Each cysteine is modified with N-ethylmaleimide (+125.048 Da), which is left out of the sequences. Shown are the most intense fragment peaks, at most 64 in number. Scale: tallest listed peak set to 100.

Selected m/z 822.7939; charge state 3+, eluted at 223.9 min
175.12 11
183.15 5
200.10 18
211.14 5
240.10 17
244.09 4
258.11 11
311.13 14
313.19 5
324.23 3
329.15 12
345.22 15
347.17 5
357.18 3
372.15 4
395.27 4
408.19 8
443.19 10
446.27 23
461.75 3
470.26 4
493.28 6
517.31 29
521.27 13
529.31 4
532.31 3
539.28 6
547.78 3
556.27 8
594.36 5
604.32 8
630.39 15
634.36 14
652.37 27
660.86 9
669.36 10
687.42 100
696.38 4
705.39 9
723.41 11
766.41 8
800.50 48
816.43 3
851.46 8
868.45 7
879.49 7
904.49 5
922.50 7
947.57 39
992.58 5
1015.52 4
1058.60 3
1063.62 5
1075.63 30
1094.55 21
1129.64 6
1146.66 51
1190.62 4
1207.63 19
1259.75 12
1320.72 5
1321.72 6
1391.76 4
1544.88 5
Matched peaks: 175.12 -> y1 +R; 345.22 -> y3 +GL; 446.27 -> y4 +T; 517.31 -> y5 +A; 630.39 -> y6 +L; 687.42 -> y7 +G; 800.50 -> y8 +L; 947.57 -> y9 +F; 1075.63 -> y10 +Q; 1146.66 -> y11 +A; 1259.75 -> y12 +I; 1544.88 -> y15 +GDL; 258.11 -> b2 +EQ; 329.15 -> b3 +A; 539.28 -> b5 +PL; 652.37 -> b6 +I; 723.41 -> b7 +A; 851.46 -> b8 +Q; 922.50 -> b9 +A; 1094.55 -> b11 +GD; 1207.63 -> b12 +L; 1320.72 -> b13 +I; 1391.76 -> b14 +A; 1058.60 -> y10-NH3; 529.31 -> y10-H2O^2; 1129.64 -> y11-NH3; 240.10 -> b2-H2O; 311.13 -> b3-H2O; 408.19 -> b4-H2O; 521.27 -> b5-H2O; 634.36 -> b6-H2O; 705.39 -> b7-H2O; 904.49 -> b9-H2O; 183.15 -> int PL-CO; 200.10 -> int QA; 211.14 -> int PL; 244.09 -> int AGD; 313.19 -> int IAQ; 324.23 -> int PLI; 347.17 -> int AQF; 357.18 -> int AGDL; 372.15 -> int QAGD; 395.27 -> int APLI; 594.36 -> int PLIAQA; 1321.72 -> b13 isotope
Best match: EQAPLIAQAGDLIAQFLGLATGLR
Est. probability: 99%
Precursor mass error: -1.8 ppm
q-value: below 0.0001
From protein: Aladin (Aladin, Q9W351)
Protein positions: 90-113
Taxon: Drosophila melanogaster
Observed mass: 2465.360 Da
Residues the ladder does not order: E1-Q2, P4-L5, G10-D11, G22-L23

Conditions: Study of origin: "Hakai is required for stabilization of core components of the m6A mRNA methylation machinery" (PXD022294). The sample was sourced from Drosophila melanogaster. Recorded for this sample: strain: S2R+; material: cells; genotype: control knockdown (lacZ dsRNA). Proteins were cut into peptides with trypsin. Spectra from Q Exactive Plus, fragmentation method HCD.